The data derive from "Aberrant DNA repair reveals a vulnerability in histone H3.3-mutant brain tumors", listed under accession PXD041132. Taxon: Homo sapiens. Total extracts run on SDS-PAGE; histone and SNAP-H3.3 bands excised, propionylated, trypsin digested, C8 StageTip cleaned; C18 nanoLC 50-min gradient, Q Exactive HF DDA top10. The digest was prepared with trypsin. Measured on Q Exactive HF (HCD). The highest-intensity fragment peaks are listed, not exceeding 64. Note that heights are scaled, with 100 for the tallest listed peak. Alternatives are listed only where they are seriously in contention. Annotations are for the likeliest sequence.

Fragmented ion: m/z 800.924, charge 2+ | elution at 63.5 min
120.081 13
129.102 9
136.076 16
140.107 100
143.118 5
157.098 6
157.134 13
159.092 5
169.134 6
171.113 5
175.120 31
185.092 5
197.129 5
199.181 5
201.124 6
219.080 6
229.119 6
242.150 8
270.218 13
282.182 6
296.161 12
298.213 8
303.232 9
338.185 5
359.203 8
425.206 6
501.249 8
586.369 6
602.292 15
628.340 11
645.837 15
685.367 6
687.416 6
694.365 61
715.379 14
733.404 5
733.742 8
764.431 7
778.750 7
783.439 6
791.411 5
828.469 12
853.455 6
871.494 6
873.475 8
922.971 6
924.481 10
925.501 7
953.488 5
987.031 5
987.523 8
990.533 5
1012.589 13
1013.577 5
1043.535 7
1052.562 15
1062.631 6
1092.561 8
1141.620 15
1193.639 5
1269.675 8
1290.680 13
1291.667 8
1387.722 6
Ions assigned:
* 136.076 = imm. Y
* 175.120 = y1
* 219.080 = b2
* 338.185 = y2
* 501.249 = y3
* 602.292 = y4
* 715.379 = y5
* 828.469 = y6
* 1012.589 = y7
* 1141.620 = y8
* 1269.675 = y9
Proposed peptides:
1) MSLQEK(+56.03)LLTYYR, probable, 90%
Modified residues: propionylation on K6 | Calculated mass: 1599.8331 Da | Share of listed intensity explained: 21% | Bond coverage: 10 of 11 | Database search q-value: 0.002 | Measured neutral mass: 1599.833 Da | Residues the ladder does not order: M1-S2